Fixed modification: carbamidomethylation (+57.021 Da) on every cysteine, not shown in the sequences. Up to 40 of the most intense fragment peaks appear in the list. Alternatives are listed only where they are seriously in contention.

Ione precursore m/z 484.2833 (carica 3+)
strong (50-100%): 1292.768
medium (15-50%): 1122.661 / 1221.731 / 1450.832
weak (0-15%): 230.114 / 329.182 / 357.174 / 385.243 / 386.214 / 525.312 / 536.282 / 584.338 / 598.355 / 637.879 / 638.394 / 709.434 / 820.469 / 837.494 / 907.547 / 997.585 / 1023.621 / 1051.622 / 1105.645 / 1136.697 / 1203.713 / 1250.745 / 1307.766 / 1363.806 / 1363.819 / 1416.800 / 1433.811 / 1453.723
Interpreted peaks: 525.312 y5, 638.394 y6 +L, 709.434 y7 +A, 837.494 y8 +Q, 1051.622 y9 +K[hydroxyisobutyryl], 1122.661 y10 +A, 1221.731 y11 +V, 1292.768 y12 +A, 1363.806 y13 +A, 230.114 b3 +SAA, 329.182 b4 +V, 820.469 y8-NH3, 1105.645 y10-NH3, 1450.832 p, 385.243 int(VAK[hydroxyisobutyryl])
Suggested sequence: SAAVAK[hydroxyisobutyryl]QALAHGLK
Confidence in the match: very likely, 90%
Mods: hydroxyisobutyrylation on K6; Calculated monoisotopic mass: 1449.8304 Da; Precursor mass error: -1.6 ppm; Matched intensity: 88%; Cleavages seen: 9 of 13; Protein's organism: Mus musculus; Precursor neutral mass: 1449.828 Da; Order taken from the database: A10-K14

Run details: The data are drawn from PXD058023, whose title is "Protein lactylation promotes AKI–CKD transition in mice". Organism: Mus musculus. Sample conditions: material: kidney. Protease: trypsin. The instrument in this experiment was timsTOF Pro. Charge deconvolution was applied to those fragments whose charge was readable.